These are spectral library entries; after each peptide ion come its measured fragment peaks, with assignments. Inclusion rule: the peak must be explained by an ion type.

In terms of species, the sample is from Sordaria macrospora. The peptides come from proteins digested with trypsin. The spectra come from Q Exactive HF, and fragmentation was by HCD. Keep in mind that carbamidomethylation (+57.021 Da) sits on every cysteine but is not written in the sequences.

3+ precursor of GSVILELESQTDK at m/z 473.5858
102.056	63	E immonium
129.102	26	y1-H2O
147.113	29	y1
213.160	18	internal-VI
215.139	23	internal-LE-CO
226.119	35	b3-H2O
243.132	35	internal-LE
244.131	19	b3
262.140	26	y2
357.213	24	b4
363.186	77	y3
578.276	100	y5
Chance of being right: 99%

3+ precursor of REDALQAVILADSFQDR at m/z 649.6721
175.119	35	y1
401.177	11	b3
472.214	11	b4
585.298	31	b5
652.305	54	y5
713.357	38	b6
756.401	18	b14-H2O²⁺
767.336	51	y6
784.397	100	b7
838.374	75	y7
855.468	22	a8
883.462	80	b8
951.450	65	y8
968.555	6	a9
996.550	42	b9
1064.530	35	y9
Chance of being right: 99%

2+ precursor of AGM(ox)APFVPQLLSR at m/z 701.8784
120.081	25	F immonium
175.119	26	y1
212.102	10	b3-CH4SO
245.128	25	y2-NH3
276.101	53	b3
339.202	5	internal-PQL
344.196	5	internal-PFV
347.139	13	b4
713.433	80	y6
812.500	7	y7
959.560	16	y8
1056.622	100	y9
1127.651	13	y10
Chance of being right: 99%